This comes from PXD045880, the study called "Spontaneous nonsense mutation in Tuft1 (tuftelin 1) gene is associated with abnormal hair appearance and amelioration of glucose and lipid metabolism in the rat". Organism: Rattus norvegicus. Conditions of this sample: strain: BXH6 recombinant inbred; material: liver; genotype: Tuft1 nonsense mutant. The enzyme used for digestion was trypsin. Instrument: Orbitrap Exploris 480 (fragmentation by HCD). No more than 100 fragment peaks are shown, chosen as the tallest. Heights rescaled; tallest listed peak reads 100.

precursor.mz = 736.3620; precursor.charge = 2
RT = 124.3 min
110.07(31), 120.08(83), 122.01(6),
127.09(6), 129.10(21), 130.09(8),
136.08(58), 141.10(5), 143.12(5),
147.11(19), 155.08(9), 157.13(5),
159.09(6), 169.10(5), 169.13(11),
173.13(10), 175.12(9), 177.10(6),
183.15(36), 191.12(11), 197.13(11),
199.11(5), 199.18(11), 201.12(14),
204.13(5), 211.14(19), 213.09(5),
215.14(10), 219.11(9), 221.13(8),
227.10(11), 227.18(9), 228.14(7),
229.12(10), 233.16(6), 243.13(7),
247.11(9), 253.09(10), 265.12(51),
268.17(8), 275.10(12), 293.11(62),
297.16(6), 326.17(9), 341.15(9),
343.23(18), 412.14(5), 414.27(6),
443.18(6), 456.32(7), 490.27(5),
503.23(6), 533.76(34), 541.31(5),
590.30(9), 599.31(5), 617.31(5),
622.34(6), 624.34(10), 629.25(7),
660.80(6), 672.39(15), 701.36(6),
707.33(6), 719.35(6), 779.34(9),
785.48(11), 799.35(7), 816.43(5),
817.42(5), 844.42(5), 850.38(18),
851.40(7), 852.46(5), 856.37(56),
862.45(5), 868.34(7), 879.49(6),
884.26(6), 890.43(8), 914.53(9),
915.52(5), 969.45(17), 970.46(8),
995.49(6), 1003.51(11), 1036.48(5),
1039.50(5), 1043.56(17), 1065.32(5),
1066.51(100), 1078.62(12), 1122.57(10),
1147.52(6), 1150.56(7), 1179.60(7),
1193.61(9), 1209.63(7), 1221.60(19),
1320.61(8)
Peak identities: 147.11 is y1 +K; 443.18 is y3 +FC(mmts); 629.25 is y5 +AD; 799.35 is y7 +GL; 856.37 is y8 +G; 969.45 is y9 +I; 1066.51 is y10 +P; 533.76 is y10 2+; 1179.60 is y11 +L; 590.30 is y11 2+; 293.11 is b2 +EY; 129.10 is y1-H2O; 130.09 is y1-NH3; 275.10 is b2-H2O; 265.12 is a2; 183.15 is internal LP-CO; 211.14 is internal LP; 228.14 is internal IGG; 268.17 is internal PIG; 120.08 is imm. F; 136.08 is imm. Y
Peptide: EYLPIGGLADFC(mmts)K
Reliability: 0.90
Precursor mass error: +14.1 ppm; Explained intensity: 49%; Bond coverage: 8 of 12; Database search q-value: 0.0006; Measured neutral mass: 1470.709 Da